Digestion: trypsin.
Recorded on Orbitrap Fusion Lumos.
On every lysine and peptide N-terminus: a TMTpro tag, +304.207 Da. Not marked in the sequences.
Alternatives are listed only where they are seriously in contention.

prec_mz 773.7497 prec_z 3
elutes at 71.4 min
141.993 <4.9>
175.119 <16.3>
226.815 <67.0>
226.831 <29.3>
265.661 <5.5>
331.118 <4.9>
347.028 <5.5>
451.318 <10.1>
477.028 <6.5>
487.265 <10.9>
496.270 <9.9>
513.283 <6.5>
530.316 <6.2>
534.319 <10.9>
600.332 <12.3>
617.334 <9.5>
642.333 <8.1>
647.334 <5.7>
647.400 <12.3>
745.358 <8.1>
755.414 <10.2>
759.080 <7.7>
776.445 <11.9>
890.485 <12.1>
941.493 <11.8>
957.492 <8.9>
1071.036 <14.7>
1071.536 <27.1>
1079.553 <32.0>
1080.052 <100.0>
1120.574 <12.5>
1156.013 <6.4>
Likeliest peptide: TQLENTEIQWLEAQRR
Match probability: 99%
Mods: only the fixed ones; Molecular formula: C94[13C]7H164N28[15N]2O32; Calculated monoisotopic mass: 2318.2303 Da; Cleavages seen: 8 of 15; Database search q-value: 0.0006; Measured neutral mass: 2318.227 Da; Residues whose order the peaks leave open: T6-E7, I8-E12, A13-R15
Matched peaks: [(175.119, "y1"), (530.316, "y4"), (265.661, "y4^2"), (600.332, "y9^2"), (957.492, "y15^2"), (534.319, "b2"), (647.400, "b3"), (776.445, "b4"), (890.485, "b5"), (1120.574, "b7"), (513.283, "y4-17"), (642.333, "y5-17"), (755.414, "y6-17"), (941.493, "y7-17")]